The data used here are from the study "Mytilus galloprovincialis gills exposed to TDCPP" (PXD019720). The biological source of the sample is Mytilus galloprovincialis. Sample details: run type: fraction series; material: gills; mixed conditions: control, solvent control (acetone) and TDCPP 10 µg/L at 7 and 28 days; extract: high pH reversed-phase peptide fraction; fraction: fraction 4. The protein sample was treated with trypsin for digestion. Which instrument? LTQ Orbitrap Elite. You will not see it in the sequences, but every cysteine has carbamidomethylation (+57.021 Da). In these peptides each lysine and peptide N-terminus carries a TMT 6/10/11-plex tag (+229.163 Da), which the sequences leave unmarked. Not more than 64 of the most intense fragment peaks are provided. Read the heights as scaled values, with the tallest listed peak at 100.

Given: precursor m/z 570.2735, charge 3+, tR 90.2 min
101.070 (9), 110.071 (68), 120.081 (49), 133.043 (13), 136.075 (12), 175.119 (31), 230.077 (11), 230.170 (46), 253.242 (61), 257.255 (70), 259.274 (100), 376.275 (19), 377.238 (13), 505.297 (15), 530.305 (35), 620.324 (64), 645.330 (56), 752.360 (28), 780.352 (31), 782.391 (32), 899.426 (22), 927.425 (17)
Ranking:
  FQDCFHDNIQR: almost certain, 99%
PTMs: only the fixed ones
Chemical formula: C71[13C]4H110N21[15N]O22S
Bond coverage: 8 of 10
Source protein: Usherin (MGAL_10B001837, A0A8B6G9Z6)
Position in protein: 469-479
Organism: Mytilus galloprovincialis
Precursor neutral mass: 1707.799 Da
Order not fixed by the main ion series: N8-Q10
Annotated peaks: 101.070 [imm Q]; 110.071 [imm H]; 120.081 [imm F]; 133.043 [imm C(cam)]; 175.119 [y1]; 230.077 [int DN]; 230.170 [whole tag]; 377.238 [b1]; 505.297 [b2]; 530.305 [y4]; 620.324 [b3]; 645.330 [y5]; 752.360 [a4]; 780.352 [b4]; 782.391 [y6]; 899.426 [a5]; 927.425 [b5]